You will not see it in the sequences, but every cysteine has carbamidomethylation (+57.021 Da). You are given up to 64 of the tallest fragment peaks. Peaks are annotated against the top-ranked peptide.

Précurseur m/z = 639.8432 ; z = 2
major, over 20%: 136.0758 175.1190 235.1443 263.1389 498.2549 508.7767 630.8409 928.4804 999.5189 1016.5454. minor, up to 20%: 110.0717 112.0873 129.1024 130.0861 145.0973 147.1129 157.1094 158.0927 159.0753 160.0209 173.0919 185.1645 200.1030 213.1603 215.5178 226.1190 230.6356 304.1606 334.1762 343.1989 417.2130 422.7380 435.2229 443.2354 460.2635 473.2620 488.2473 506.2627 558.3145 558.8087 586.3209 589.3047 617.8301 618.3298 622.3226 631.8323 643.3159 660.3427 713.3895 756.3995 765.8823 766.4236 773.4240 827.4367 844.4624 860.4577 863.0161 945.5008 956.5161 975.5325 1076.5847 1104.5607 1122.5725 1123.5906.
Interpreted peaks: 175.1190 y1 +R; 304.1606 y2 +E; 460.2635 y3 +R; 589.3047 y4 +E; 660.3427 y5 +A; 773.4240 y6 +I; 844.4624 y7 +A; 422.7380 y7++; 945.5008 y8 +T; 473.2620 y8++; 1016.5454 y9 +A; 508.7767 y9++; 558.3145 y10++ +V; 263.1389 b2 +YV; 334.1762 b3 +A; 435.2229 b4 +T; 506.2627 b5 +A; 975.5325 b9; 1104.5607 b10 +E; 157.1094 y1-H2O; 158.0927 y1-NH3; 443.2354 y3-NH3; 643.3159 y5-NH3; 756.3995 y6-NH3; 827.4367 y7-NH3; 928.4804 y8-NH3; 999.5189 y9-NH3; 417.2130 b4-H2O; 488.2473 b5-H2O; 235.1443 a2; 630.8409 precursor-H2O++; 145.0973 internal-AT-CO; 173.0919 internal-AT; 343.1989 internal-VATA; 112.0873 immonium R-NH3; 136.0758 immonium Y
Sequence: YVATAIAERER
Assignment confidence: 99%
Alternative assignments: none
Mods: none
Chemical formula: C55H91N17O18
Precursor mass error: -0.7 ppm
Explained intensity: 78%
Neutral mass: 1277.672 Da

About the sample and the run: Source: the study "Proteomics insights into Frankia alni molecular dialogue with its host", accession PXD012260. The sample was taken from Frankia alni ACN14a. Experimental condition: strain: ACN14a. The sample was digested using trypsin. The instrument used was Q Exactive.